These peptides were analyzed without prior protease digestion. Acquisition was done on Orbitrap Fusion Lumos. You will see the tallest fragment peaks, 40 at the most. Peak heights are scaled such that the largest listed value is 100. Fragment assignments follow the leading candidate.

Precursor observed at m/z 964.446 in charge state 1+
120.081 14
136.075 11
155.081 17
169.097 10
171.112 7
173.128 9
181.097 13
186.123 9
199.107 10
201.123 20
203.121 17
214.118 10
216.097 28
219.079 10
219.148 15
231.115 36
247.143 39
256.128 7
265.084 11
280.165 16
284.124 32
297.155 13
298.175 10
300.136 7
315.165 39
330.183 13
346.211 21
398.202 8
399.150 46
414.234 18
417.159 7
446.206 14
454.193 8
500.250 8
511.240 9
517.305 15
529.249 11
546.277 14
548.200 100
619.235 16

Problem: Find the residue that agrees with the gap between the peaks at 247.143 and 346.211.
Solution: Peak-to-peak difference 99.068; matches valine (V), residue mass 99.068.

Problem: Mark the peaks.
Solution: y2 +DM = 265.08 | y5 +PGE = 548.20 | y6 +A = 619.24 | b2 +FV = 247.14 | b3 +V = 346.21 | a2 = 219.15 | internal-PGE = 284.12 | internal-PGED = 399.15 | imm. F = 120.08

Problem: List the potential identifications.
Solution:
- FVVAPGEDM	0.98

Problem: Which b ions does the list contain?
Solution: b2 and b3.

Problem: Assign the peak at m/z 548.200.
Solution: Assignment for m/z 548.200: y5, i.e. the last 5 residues (PGEDM), charge 1+.

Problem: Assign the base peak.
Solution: m/z: 548.200 | Ion: y5 | Description: the last 5 residues (PGEDM), charge 1+